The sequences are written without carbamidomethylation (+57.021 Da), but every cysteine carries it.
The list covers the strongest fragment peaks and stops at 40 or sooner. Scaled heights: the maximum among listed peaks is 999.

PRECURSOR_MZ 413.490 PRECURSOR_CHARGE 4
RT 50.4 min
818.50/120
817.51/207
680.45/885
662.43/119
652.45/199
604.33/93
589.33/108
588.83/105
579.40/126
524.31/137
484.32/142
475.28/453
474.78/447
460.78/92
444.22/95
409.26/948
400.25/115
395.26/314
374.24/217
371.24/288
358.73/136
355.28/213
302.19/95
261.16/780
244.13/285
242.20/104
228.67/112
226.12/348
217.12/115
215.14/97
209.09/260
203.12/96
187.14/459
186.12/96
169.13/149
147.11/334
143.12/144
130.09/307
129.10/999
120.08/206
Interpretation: TIRIPVHMVETINK
Confidence in the match: confident
Modifications: none
Share of listed intensity explained: 71%
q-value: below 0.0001
Source protein: RNA polymerase sigma factor SigA (sigA, O33662)
Species: Streptococcus mutans
Measured neutral mass: 1649.931 Da
Peak annotations:
ion	m/z
y1-H2O	129.10
y1-NH3	130.09
y1	147.11
b3^2	186.12
a2	187.14
b2	215.14
y2-NH3	244.13
y2	261.16
b3	371.24
y3	374.24
b7-H2O^2	400.25
b7^2	409.26
b8^2	474.78
y4	475.28
b4	484.32
b9^2	524.31
b10^2	588.83
b10^2 iso1	589.33
y5	604.33
a6	652.45
b6	680.45

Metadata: The sample comes from Streptococcus mutans serotype C. Experimental condition: material: cytoplasmic membrane; medium: Terleckyj defined medium; genotype: srtA deletion. Digestion was done with trypsin. Instrument for these spectra: Q Exactive HF.